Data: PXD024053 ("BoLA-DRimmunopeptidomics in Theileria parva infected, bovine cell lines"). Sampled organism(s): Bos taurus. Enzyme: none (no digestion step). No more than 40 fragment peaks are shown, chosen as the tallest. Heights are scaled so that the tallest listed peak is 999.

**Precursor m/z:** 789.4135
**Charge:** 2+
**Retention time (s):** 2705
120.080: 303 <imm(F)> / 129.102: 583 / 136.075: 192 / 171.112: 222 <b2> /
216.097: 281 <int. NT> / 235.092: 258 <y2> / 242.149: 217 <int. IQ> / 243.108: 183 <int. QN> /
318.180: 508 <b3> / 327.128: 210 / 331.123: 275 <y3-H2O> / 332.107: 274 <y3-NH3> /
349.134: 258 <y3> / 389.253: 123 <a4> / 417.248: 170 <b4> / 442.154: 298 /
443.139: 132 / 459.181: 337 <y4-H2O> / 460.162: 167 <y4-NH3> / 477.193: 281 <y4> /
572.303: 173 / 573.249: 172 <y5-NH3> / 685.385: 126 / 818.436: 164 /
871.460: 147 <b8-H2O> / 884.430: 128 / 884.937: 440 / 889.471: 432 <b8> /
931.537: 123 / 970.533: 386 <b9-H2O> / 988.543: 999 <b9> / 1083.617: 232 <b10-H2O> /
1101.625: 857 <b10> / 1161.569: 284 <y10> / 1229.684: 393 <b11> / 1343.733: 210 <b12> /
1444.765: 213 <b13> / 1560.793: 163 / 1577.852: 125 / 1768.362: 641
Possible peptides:
#1 VAFVKDQTVIQNTD, firm
Elemental formula: C69H112N18O24
Calculated monoisotopic mass: 1576.8097 Da
Precursor error: +1.7 ppm
Cleavages seen: 9 of 13
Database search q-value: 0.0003
Source protein: Serotransferrin (TF, Q29443)
Measured neutral mass: 1576.812 Da
Order not shown by the fragments: V1-A2, K5-T8